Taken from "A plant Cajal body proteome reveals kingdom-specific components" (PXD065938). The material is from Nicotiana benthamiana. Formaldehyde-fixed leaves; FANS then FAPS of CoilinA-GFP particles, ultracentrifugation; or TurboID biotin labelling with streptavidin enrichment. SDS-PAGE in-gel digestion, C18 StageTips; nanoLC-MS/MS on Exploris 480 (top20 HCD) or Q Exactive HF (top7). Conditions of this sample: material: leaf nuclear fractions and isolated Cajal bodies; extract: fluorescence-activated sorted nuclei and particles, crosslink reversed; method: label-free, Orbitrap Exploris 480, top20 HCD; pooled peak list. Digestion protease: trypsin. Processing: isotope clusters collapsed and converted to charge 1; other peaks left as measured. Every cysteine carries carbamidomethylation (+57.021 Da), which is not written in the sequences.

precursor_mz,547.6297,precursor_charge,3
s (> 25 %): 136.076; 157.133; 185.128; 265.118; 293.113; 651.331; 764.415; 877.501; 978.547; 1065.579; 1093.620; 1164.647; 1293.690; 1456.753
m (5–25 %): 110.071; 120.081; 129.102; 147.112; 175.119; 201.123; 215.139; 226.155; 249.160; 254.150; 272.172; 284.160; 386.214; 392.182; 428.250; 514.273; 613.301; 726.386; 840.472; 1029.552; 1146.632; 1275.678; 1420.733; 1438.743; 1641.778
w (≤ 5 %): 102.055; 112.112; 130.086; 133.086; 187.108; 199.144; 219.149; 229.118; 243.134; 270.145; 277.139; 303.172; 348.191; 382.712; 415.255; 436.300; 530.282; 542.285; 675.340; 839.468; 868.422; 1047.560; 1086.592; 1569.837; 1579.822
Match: ALYEVSTLLHQNPR (prob. 0.99)
Chemical formula: C73H117N21O22
Calculated mass: 1639.8682 Da
Share of listed intensity explained: 81%
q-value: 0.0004
Precursor neutral mass: 1639.867 Da
Order taken from the database: none
Peak annotations:
mz,ion
175.119,y(1)
272.172,y(2)
386.214,y(3)
514.273,y(4)
651.331,y(5)
764.415,y(6)
382.712,y(6)(2+)
877.501,y(7)
978.547,y(8)
1065.579,y(9)
1164.647,y(10)
1293.690,y(11)
1456.753,y(12)
1569.837,y(13)
185.128,b(2)
348.191,b(3)
1047.560,y(9)-H2O
1146.632,y(10)-H2O
1275.678,y(11)-H2O
1438.743,y(12)-H2O
157.133,a(2)
187.108,internal VS
201.123,internal EV-CO
215.139,internal TL
229.118,internal EV
265.118,internal YE-CO
293.113,internal YE
392.182,internal YEV
415.255,internal STLL
102.055,imm. E
110.071,imm. H
136.076,imm. Y